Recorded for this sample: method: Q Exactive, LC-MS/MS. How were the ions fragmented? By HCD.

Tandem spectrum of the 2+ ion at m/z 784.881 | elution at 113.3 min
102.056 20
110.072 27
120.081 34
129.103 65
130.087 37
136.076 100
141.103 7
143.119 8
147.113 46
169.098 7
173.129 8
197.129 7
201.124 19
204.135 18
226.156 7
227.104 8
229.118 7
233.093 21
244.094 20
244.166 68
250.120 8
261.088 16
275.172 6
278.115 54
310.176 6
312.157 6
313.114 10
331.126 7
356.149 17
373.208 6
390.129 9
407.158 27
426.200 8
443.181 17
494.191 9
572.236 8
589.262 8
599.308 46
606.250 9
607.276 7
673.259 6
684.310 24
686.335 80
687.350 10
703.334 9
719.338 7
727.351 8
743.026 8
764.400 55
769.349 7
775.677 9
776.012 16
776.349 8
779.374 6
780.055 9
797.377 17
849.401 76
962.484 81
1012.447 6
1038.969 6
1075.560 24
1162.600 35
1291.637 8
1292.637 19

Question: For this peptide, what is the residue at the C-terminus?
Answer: It is lysine (K).

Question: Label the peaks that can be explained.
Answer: imm. Y at 136.08, y(8) at 962.48, y(6) at 686.34, y(7) at 849.40, y(2) at 244.17, y(1)-H2O at 129.10, b(2) at 278.12, y(5) at 599.31, y(1) at 147.11, y(1)-NH3 at 130.09, y(10) at 1162.60, b(3) at 407.16, y(9) at 1075.56, imm. E at 102.06, int(NE) at 244.09, int(SL) at 201.12, int(SPEE) at 443.18, int(PEE) at 356.15, b(2)-NH3 at 261.09, int(NES-H2O) at 313.11, b(3)-NH3 at 390.13, b(4) at 494.19, b(5)-H2O at 589.26, int(PE) at 227.10, int(SL-CO) at 173.13, a(2) at 250.12, y(11) at 1291.64, int(NES) at 331.13, y(2)-H2O at 226.16, b(5) at 607.28, y(3) at 373.21

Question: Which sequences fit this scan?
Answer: {"YNESLLYSPEEPK": 0.99}

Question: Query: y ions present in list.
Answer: y1, y2, y3, y5, y6, y7, y8, y9, y10 and y11.

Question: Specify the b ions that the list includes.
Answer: b2, b3, b4 and b5.

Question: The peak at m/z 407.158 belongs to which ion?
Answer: The ion b(3) accounts for m/z 407.158: the first 3 residues (YNE), charge 1+.

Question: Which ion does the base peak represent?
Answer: That's imm. Y at m/z 136.076, in other words the immonium ion of tyrosine.